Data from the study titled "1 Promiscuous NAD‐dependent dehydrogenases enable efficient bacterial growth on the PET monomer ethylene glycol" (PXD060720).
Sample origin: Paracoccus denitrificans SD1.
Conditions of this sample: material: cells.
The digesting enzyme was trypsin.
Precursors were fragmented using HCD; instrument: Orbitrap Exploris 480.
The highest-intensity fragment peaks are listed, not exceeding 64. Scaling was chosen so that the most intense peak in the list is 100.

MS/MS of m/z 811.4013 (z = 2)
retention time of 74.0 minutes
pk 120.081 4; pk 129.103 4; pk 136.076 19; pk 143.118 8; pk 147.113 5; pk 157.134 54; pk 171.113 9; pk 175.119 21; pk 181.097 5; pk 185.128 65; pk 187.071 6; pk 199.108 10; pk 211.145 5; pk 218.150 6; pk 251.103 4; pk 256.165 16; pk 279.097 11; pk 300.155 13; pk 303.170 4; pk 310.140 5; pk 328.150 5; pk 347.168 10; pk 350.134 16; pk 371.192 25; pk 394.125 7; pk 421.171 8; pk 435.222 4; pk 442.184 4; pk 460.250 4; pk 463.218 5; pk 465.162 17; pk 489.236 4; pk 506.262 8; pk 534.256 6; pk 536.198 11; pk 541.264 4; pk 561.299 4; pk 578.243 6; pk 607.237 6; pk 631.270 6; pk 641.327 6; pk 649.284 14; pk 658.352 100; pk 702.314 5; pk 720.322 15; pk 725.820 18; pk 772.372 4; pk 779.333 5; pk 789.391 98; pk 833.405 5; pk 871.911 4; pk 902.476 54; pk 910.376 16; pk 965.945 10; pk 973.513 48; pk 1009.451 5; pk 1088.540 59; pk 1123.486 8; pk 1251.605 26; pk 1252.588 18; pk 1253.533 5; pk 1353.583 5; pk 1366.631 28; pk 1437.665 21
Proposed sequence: ALADYDAIMPTLGDR [firm, 99%]
Modified residues: none
Molecular formula: C70H112N18O24S
Calculated monoisotopic mass: 1620.7818 Da
Error: +3.9 ppm
Backbone bonds with an ion: 12 of 14
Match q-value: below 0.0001
Species: Paracoccus denitrificans
Order not fixed by the main ion series: A1-L2, G13-D14
Marked peaks:
m/z 175.119: y1 +R
m/z 347.168: y3 +GD
m/z 460.250: y4 +L
m/z 561.299: y5 +T
m/z 658.352: y6 +P
m/z 789.391: y7 +M
m/z 902.476: y8 +I
m/z 973.513: y9 +A
m/z 1088.540: y10 +D
m/z 1251.605: y11 +Y
m/z 1366.631: y12 +D
m/z 1437.665: y13 +A
m/z 185.128: b2 +AL
m/z 256.165: b3 +A
m/z 371.192: b4 +D
m/z 534.256: b5 +Y
m/z 649.284: b6 +D
m/z 720.322: b7 +A
m/z 833.405: b8 +I
m/z 641.327: y6-NH3
m/z 772.372: y7-NH3
m/z 631.270: b6-H2O
m/z 702.314: b7-H2O
m/z 157.134: a2
m/z 506.262: a5
m/z 143.118: int LG-CO
m/z 171.113: int LG
m/z 181.097: int PT-H2O
m/z 187.071: int AD
m/z 199.108: int PT
m/z 251.103: int DY-CO
m/z 279.097: int DY
m/z 300.155: int LAD
m/z 350.134: int ADY
m/z 394.125: int DYD
m/z 463.218: int LADY
m/z 465.162: int ADYD
m/z 136.076: imm Y